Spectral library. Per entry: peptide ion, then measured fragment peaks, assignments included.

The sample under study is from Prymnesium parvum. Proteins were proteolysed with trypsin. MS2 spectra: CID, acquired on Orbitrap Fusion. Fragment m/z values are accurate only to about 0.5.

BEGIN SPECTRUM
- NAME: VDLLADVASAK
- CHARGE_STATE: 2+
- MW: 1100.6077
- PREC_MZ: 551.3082
m/z                 Relative intensity  Ion
===========================================================
185.2               7
213.1               8
215.1               14                  b2
305.2               22                  y3
328.2               31                  b3
342.2               7
369.3               4
370.2               4
376.2               10                  y4
395.3               13
413.3               19                  a4
423.2               9                   b4-H2O
441.3               37                  b4
444.3               13                  y9++
475.2               5                   y5
480.2               4
494.2               6                   b5-H2O
494.7               6
512.4               17                  b5
534.3               5
539.1               6
540.2               4
541.8               14
542.3               25                  p-H2O++
545.2               8
590.3               36                  y6
627.4               5                   b6
660.9               5
661.4               100                 y7
663.2               4
719.2               5
719.9               21
720.5               16
726.4               5                   b7
733.4               7
774.4               37                  y8
797.4               21                  b8
874.5               4
887.6               30                  y9
1002.5              4                   y10
END SPECTRUM
P(correct): 0.99